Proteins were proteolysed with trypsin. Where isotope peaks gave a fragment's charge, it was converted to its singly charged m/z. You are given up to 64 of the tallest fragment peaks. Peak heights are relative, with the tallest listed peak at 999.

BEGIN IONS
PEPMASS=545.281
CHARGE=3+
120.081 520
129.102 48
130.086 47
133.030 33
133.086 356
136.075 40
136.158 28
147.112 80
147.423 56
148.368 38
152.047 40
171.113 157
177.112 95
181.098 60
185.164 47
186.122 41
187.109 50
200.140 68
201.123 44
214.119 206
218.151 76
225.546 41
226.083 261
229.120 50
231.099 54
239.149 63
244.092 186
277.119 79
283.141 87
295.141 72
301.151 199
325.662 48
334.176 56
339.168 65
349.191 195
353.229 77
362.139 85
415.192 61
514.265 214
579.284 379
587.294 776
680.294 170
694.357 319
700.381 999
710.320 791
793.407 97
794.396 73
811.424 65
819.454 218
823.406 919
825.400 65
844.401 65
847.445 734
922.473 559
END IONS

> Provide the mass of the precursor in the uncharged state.
1632.821 Da = 3 × (m/z − 1.00728).

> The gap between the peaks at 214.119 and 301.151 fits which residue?
Between the peaks lies a gap of 87.032, matching serine (S), for which the residue mass is 87.032.

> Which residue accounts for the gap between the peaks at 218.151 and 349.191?
The step is 131.040; methionine (M) has residue mass 131.040 and matches it.

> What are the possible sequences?
VNSVNPTVIMTEMAK (99%)

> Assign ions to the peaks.
129.102: y1-H2O
130.086: y1-NH3
147.112: y1
186.122: a2
187.109: internal SV
200.140: y2-H2O
201.123: y2-NH3
214.119: b2
218.151: y2
231.099: internal TE
283.141: b3-H2O
301.151: b3
349.191: y3
362.139: internal MTE
415.192: internal NSVN
514.265: b5
579.284: y5
694.357: b7-H2O
710.320: y6
793.407: b8-H2O
794.396: b8-NH3
811.424: b8
823.406: y7
922.473: y8

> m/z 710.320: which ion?
m/z: 710.320 | Ion: y6 | Description: the last 6 residues (MTEMAK), charge 1+

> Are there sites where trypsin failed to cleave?
No.